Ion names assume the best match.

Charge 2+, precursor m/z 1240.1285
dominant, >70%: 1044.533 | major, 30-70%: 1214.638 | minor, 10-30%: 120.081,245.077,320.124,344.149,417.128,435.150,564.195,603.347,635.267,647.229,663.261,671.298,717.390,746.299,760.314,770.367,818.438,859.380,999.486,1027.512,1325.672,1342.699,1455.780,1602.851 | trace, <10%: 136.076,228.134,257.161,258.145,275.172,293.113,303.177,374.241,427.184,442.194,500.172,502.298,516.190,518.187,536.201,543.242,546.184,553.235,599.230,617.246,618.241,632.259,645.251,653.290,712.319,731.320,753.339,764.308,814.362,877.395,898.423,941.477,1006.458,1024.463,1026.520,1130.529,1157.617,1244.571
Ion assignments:
y2	275.17
y3	374.24
y4	502.30
y5	603.35
y6	717.39
y7	818.44
y9	1044.53
y10	1157.62
y11	1214.64
y12	1342.70
y13	1455.78
y14	1602.85
b3	320.12
b4	435.15
b5	564.20
b6	663.26
b7	764.31
b8	877.40
b9	1024.46
y2-18	257.16
y2-17	258.15
y9-18	1026.52
y9-17	1027.51
y12-17	1325.67
b5-18	546.18
b6-18	645.25
b7-18	746.30
b8-18	859.38
b9-18	1006.46
a5	536.20
a6	635.27
int. QV	228.13
int. DE	245.08
int. DEV	344.15
int. GDDE	417.13
int. PETN	442.19
int. PETNT	543.24
int. PETNTQ	671.30
immonium F	120.08
Candidate: FGDDEVTIFIQGLPETNTQVQK
Estimated probability: 0.99
Competing matches: -
Modifications: none; Formula: C110H171N27O38; Matched intensity: 73%; Bond coverage: 17 of 21; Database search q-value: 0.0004; Residues the ladder does not order: F1-D3, P14-E15, Q21-K22

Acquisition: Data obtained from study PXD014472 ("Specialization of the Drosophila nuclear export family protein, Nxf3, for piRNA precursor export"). In terms of species, the sample is from Drosophila melanogaster. The digest was prepared with trypsin. Spectra were acquired by HCD fragmentation; the instrument was Q Exactive HF.